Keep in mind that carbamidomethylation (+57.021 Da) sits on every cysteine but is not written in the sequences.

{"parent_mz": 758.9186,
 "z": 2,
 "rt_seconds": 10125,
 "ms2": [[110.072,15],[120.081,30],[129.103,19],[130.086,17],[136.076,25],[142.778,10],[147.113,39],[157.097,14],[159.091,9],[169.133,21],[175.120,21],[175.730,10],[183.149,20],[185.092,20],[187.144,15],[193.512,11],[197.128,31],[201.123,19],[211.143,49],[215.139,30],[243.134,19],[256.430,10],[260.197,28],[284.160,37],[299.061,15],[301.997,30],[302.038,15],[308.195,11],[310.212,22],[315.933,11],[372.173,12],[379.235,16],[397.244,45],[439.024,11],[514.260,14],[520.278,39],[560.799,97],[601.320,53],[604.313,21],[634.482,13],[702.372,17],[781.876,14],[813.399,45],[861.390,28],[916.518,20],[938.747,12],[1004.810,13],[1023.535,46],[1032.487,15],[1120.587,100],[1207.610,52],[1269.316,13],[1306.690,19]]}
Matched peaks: y(1) +K (147.11) | y(2) +L (260.20) | y(5) +PED (601.32) | y(7) +PD (813.40) | y(9) +PL (1023.54) | y(10) +P (1120.59) | y(10)++ (560.80) | y(11) +S (1207.61) | y(11)++ (604.31) | y(12) +V (1306.69) | y(13)++ +P (702.37) | b(2) +IP (211.14) | b(3) +V (310.21) | b(4) +S (397.24) | b(9) (916.52) | y(1)-H2O (129.10) | y(1)-NH3 (130.09) | b(4)-H2O (379.24) | a(2) (183.15) | internal SP-CO (157.10) | internal PV-CO (169.13) | internal SP (185.09) | internal PV (197.13) | internal PVS (284.16) | internal PPL (308.20) | internal PPLPD (520.28)
Best match: IPVSPPLPDPEDLK
Certainty: near certain
Mods: none
Precursor mass error: +2.8 ppm
Explained intensity: 67%
Bonds covered: 9 of 13
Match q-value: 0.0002
Source protein: Nascent polypeptide-associated complex subunit alpha, muscle-specific form (NACA, E9PAV3)
Location: 503-516
Neutral mass: 1515.823 Da

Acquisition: Species: Homo sapiens. Recorded for this sample: run type: pooled QC; method: Q Exactive HF-X, label-free data-dependent acquisition, unfractionated. Digestion of the proteins employed trypsin. Precursors were fragmented using HCD.